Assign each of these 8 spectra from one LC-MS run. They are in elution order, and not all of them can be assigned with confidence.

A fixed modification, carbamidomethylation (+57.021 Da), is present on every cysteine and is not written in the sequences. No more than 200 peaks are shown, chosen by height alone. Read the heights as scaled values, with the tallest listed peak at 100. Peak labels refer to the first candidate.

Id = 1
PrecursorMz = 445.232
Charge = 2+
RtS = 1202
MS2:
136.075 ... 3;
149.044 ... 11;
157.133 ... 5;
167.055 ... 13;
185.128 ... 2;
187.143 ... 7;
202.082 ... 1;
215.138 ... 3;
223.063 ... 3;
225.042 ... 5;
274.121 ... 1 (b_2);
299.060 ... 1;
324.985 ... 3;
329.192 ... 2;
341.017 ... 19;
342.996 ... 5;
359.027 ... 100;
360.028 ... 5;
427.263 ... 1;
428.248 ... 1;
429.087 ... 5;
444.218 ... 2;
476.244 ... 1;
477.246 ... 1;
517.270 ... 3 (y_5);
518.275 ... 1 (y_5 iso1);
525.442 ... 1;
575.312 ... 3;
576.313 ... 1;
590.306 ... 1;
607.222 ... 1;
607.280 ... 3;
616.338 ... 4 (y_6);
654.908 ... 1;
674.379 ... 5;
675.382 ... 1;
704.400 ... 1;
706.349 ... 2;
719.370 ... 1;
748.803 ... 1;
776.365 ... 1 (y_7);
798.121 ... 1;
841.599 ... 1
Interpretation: LCVGGVER
Reliability: strong, 90%
PTMs: only the fixed ones
Formula: C36H64N12O12S
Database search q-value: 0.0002
Species: Mycolicibacterium smegmatis
Order taken from the database: G4-R8

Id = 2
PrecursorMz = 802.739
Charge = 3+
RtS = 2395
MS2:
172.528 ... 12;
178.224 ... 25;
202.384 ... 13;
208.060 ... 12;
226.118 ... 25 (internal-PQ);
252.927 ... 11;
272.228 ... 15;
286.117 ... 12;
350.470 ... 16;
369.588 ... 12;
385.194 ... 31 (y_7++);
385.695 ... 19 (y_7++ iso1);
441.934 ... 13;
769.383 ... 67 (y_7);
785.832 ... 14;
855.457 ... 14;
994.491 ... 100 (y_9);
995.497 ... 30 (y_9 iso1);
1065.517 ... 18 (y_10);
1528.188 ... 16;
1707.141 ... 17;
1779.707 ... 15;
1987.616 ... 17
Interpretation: EAFDKNLGPAGIQAPQPPAVDRD
Reliability: weak, 60%

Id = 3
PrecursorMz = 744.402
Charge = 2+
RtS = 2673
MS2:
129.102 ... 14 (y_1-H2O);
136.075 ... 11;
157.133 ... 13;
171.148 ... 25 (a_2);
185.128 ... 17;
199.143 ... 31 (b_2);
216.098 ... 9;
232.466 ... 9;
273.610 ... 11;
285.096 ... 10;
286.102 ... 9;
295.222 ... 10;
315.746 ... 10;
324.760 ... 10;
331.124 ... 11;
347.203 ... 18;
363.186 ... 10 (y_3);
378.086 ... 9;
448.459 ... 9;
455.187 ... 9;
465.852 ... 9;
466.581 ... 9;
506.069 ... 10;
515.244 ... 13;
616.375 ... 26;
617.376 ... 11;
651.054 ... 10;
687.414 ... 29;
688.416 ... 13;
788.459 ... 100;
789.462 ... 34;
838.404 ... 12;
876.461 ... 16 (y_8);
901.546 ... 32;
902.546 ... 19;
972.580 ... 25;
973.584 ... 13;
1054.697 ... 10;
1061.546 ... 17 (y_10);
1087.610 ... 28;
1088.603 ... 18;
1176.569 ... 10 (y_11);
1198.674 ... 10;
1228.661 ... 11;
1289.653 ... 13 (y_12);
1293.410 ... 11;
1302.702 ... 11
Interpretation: VVLDGQDLTALSEK
Reliability: strong, 90%
PTMs: none
Formula: C64H110N16O24
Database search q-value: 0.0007
Order taken from the database: G5-Q6, D7-L11, S12-K14

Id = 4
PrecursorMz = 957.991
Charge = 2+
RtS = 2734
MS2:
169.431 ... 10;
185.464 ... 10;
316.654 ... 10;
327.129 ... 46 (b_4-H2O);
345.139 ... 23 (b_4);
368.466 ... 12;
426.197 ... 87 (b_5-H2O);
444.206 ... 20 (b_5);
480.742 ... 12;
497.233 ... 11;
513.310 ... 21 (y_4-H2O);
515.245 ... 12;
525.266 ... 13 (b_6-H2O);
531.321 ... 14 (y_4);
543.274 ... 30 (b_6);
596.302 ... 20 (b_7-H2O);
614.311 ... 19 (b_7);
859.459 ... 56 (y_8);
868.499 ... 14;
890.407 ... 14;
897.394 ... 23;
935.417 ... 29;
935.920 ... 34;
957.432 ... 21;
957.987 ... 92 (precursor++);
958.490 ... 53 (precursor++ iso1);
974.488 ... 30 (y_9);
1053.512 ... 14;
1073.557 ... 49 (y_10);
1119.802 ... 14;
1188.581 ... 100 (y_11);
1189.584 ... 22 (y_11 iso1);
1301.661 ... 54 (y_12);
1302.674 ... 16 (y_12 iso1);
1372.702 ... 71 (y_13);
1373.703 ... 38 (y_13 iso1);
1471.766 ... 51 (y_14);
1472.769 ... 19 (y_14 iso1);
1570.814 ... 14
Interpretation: DGATVVAIDVDGAAEDLKR
Reliability: very strong, 99%
PTMs: none
Formula: C80H135N23O31
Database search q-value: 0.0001
Species: Mycolicibacterium smegmatis
Order taken from the database: D1-T4, G12-E15, D16-R19

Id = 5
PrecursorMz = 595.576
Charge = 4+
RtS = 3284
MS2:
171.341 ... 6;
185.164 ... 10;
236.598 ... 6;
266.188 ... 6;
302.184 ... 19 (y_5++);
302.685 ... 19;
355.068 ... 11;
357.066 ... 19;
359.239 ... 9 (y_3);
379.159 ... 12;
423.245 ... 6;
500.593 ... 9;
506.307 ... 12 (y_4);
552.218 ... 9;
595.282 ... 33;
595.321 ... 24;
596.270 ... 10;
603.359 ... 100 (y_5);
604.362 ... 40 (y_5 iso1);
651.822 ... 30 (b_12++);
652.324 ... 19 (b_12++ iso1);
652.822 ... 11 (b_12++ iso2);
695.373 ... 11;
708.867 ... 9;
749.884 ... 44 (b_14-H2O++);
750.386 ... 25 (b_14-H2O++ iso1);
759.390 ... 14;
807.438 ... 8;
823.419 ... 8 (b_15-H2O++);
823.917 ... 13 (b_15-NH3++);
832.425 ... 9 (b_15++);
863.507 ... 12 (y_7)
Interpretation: AKAEFAEREGVNLTFLPFIAR
Reliability: strong, 90%
PTMs: none
Formula: C110H171N29O30
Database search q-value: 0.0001
Species: Mycolicibacterium smegmatis
Order taken from the database: A1-N12, L13-T14, I19-R21

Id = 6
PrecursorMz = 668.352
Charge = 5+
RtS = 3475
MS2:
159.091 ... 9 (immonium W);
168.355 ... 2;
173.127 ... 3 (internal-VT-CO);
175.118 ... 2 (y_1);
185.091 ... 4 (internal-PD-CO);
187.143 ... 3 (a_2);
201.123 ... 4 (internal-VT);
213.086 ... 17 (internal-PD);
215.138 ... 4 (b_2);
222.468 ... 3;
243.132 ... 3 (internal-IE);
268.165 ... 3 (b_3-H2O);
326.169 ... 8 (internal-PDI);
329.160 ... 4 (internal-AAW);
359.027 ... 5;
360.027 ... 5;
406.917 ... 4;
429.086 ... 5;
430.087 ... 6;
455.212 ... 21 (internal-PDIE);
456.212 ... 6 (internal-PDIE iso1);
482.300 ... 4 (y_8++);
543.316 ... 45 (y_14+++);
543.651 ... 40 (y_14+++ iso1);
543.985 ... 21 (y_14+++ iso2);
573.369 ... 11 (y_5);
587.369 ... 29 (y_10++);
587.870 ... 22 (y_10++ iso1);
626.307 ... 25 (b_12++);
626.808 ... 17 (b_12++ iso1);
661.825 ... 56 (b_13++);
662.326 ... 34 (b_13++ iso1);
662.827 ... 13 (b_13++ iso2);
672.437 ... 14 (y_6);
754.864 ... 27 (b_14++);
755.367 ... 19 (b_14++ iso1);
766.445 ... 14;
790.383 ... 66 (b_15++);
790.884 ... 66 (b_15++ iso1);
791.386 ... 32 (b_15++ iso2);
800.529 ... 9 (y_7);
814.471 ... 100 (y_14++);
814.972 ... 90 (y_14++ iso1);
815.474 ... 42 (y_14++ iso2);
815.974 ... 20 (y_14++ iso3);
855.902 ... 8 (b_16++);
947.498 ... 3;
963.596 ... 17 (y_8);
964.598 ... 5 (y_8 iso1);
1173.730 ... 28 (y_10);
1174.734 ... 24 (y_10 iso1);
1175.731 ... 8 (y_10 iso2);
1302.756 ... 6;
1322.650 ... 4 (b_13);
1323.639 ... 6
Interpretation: ITAYHEGGHTLAAWAMPDIEPIYKVTILAR
Reliability: strong, 90%
PTMs: none
Formula: C154H237N39O42S
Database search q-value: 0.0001
Species: Mycolicibacterium smegmatis
Order taken from the database: I1-T2, A3-A12, P17-E20, P21-I22, T26-A29

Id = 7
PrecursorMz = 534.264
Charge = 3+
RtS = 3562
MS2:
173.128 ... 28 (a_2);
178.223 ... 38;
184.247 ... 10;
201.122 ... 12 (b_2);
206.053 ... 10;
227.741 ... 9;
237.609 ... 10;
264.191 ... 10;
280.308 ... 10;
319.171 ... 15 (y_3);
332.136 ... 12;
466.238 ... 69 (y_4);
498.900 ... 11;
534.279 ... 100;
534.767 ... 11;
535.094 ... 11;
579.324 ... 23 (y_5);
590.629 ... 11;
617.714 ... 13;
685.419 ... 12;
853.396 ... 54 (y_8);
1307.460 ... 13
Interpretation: SLEGTFLGGCIFSGR
Reliability: strong, 90%
PTMs: only the fixed ones
Formula: C70H109N19O22S
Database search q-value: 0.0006
Species: Mycolicibacterium smegmatis
Order taken from the database: S1-L2, E3-L7, G8-C10, S13-R15

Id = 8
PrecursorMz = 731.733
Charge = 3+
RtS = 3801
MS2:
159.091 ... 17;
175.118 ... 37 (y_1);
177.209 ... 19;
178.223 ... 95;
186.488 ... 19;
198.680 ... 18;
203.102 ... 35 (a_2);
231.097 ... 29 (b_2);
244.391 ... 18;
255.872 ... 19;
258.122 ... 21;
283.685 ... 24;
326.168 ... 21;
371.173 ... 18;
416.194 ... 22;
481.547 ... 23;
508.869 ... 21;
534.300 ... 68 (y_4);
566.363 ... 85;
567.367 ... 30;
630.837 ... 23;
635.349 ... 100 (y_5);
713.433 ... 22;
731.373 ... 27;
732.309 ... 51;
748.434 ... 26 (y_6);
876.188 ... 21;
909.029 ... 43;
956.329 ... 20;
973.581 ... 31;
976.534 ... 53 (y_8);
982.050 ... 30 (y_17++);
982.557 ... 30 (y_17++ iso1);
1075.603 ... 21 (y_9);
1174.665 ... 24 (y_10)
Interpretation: TEM(ox)LETGLKVVDLLTPYVR
Reliability: strong, 90%
PTMs: oxidation on M3
Formula: C98H165N23O31S
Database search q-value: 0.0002
Species: Mycolicibacterium smegmatis
Order taken from the database: T1-E2, M3-K9, D12-L13, P16-V18

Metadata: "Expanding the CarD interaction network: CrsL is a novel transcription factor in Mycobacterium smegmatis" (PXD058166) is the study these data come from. Sample source (organism): Mycolicibacterium smegmatis. FLAG pull-downs were used to find interaction partners of the essential transcription factor CarD and of ApeB in Mycobacterium smegmatis. Eluates from CarD-FLAG, ApeB-FLAG and untagged wild-type strains were analysed at exponential and stationary growth phase, one run each. Recorded for this sample: material: cells; genotype: ApeB-FLAG; treatment: anhydrotetracycline induction; dose: 10 ng/mL anhydrotetracycline; time: stationary phase (24 h); medium: Middlebrook 7H9 with 0.2% glycerol and 0.05% Tween 80; extract: anti-FLAG immunoprecipitation eluate. The sample was digested using trypsin. Tandem mass spectra were obtained on Orbitrap Fusion Lumos by means of HCD fragmentation.